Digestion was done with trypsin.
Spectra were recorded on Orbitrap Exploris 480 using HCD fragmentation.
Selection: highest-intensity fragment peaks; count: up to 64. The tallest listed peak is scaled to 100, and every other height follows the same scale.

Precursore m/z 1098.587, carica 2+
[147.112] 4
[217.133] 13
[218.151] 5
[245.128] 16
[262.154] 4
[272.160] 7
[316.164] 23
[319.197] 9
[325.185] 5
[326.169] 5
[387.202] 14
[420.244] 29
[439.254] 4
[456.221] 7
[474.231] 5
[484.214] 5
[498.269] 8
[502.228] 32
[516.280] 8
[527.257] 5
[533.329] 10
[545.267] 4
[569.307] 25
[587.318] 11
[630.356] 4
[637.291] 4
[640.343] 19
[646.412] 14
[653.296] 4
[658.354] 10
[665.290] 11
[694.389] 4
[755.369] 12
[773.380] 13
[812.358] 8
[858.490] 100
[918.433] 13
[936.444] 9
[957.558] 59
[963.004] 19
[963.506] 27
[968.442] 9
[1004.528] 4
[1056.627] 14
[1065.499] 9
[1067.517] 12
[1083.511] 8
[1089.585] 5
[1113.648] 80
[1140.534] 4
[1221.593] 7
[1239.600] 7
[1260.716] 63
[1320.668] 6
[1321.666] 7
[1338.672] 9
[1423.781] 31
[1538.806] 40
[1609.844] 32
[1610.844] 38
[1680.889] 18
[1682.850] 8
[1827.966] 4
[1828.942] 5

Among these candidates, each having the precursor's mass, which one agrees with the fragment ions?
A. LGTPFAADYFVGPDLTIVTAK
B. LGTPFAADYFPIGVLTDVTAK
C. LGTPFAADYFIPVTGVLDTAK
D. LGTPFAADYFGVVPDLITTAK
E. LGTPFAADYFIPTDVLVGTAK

Option D, LGTPFAADYFGVVPDLITTAK.

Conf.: 99%
Marked peaks:
147.11,y1
217.13,int PF-CO
218.15,y2
245.13,int PF
272.16,b3
316.16,int PFA
319.20,y3
326.17,int PDL
387.20,int PFAA
420.24,y4
439.25,int PDLI
498.27,b5-H2O
502.23,int PFAAD
516.28,b5
533.33,y5
569.31,b6-H2O
587.32,b6
630.36,a7
640.34,b7-H2O
646.41,y6
658.35,b7
665.29,int PFAADY
755.37,b8-H2O
773.38,b8
858.49,y8
918.43,b9-H2O
936.44,b9
957.56,y9
963.00,y18++
963.51,y18++ 13C
1004.53,y19-H2O++
1056.63,y10
1065.50,b10-H2O
1083.51,b10
1113.65,y11
1140.53,b11
1221.59,b12-H2O
1239.60,b12
1260.72,y12
1320.67,b13-H2O
1321.67,b13-H2O 13C
1338.67,b13
1423.78,y13
1538.81,y14
1609.84,y15
1610.84,y15 13C
1680.89,y16